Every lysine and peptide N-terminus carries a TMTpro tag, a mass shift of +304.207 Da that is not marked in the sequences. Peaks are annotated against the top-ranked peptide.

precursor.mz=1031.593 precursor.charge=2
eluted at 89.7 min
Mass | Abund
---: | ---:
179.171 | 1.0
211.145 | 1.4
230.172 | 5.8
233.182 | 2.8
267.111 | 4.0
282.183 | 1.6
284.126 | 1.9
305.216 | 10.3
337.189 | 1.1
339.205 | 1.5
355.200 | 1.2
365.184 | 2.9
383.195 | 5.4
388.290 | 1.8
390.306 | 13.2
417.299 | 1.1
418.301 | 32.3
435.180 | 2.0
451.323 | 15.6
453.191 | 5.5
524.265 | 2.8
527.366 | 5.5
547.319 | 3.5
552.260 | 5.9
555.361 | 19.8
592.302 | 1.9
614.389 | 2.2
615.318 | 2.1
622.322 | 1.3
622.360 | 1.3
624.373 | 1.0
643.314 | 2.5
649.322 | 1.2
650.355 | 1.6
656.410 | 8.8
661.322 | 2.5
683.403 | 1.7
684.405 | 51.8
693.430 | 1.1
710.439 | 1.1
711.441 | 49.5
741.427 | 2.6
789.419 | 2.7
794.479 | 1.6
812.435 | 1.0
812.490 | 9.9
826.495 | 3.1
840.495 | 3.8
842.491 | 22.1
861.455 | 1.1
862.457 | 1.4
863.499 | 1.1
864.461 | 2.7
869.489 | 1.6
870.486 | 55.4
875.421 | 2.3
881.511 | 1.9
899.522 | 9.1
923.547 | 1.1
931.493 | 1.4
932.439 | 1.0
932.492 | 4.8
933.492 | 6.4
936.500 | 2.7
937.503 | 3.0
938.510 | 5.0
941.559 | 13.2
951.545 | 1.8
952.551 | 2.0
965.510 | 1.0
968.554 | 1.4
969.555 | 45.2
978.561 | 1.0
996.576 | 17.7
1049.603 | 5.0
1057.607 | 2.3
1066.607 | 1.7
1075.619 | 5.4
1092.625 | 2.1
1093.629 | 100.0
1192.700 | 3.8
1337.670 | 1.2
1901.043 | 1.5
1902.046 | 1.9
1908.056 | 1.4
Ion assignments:
451.323: y1 +K
614.389: y2 +Y
711.441: y3 +P
812.490: y4 +T
899.522: y5 +S
996.576: y6 +P
1093.629: y7 +P
547.319: y7(2+)
1192.700: y8 +V
418.301: b1 +I
555.361: b2 +H
684.405: b3 +E
870.486: b4 +W
969.555: b5 +V
1066.607: b6 +P
693.430: y3-18
794.479: y4-18
881.511: y5-18
978.561: y6-18
1075.619: y7-18
951.545: b5-18
390.306: a1
527.366: a2
656.410: a3
842.491: a4
941.559: a5
267.111: int HE
383.195: int PPST
435.180: int HEW-18
453.191: int HEW
552.260: int HEWV
643.314: int PPSTPY
305.216: tag ion
952.551: b5-18 M+1
Shortlist: {"IHEWVPPSTPYK": "99%"}
Molecular formula: C86[13C]14H150N18[15N]4O24; Theoretical neutral mass: 2061.1544 Da; Intensity explained: 83%; Source protein: NADH dehydrogenase [ubiquinone] 1 alpha subcomplex subunit 12 (Ndufa12, Q7TMF3); Position in protein: 134-145; Protein's organism: Mus musculus

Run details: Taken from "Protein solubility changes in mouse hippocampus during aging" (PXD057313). organism=Mus musculus. Hippocampal tissue fractions run on short gels, in-gel trypsin digestion, TMT18-plex labelling, pooled, basic pH RP fractionation, nano C18 90 min gradient LC-MS/MS on Orbitrap Exploris 480, data-dependent HCD. Sample details: run type: fraction series; material: hippocampus; fraction: 10. The peptides come from proteins digested with trypsin. Recorded with HCD fragmentation (instrument: Orbitrap Exploris 480).